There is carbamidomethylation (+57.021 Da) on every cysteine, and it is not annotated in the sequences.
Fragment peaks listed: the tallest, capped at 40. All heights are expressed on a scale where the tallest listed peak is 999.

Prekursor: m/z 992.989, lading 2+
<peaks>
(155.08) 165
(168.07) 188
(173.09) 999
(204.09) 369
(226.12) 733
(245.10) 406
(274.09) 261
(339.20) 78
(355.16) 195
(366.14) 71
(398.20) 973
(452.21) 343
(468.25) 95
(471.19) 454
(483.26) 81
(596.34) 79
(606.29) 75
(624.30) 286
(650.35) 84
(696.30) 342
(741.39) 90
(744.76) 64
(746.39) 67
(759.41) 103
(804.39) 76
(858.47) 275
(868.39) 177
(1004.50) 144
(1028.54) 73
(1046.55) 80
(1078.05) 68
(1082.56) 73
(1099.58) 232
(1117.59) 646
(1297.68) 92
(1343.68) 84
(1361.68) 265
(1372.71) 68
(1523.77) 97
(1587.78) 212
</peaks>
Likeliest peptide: LPQEKYVTSAPM[Oxidation]PEPGAPG, probability 0.99
Modifications: oxidation on M12; Chemical formula: C88H137N21O29S; Calculated monoisotopic mass: 1983.9612 Da; Share of listed intensity explained: 80%; Bonds covered: 10 of 18; From protein: Immunoglobulin heavy constant mu (Ighm, P01872); Position in protein: 373-391; Species: Mus musculus; Neutral mass: 1983.963 Da
Ion assignments: 155.08 [y2-H2O], 173.09 [y2], 226.12 [y3-H2O], 245.10 [internal PM[Oxidation]], 339.20 [b3], 355.16 [internal PQE], 398.20 [y5], 452.21 [internal PEPGA], 468.25 [b4], 471.19 [internal PM[Oxidation]PE], 483.26 [internal PQEK], 596.34 [b5], 606.29 [y7-H2O], 624.30 [y7], 741.39 [b6-H2O], 759.41 [b6], 804.39 [y9-CH4SO], 858.47 [b7], 868.39 [y9], 1028.54 [b9-H2O], 1046.55 [b9], 1099.58 [b10-H2O], 1117.59 [b10], 1297.68 [b12-CH4SO], 1361.68 [b12], 1523.77 [b14-CH4SO], 1587.78 [b14]

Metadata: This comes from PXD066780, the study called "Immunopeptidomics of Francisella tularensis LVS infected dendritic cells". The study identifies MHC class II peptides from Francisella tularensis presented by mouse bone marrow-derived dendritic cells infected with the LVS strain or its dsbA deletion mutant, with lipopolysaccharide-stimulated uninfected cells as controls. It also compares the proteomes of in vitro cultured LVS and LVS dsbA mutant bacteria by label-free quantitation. Was there a digestion step? No, the peptides were measured without protease treatment. Mass spectrometer used: Q Exactive.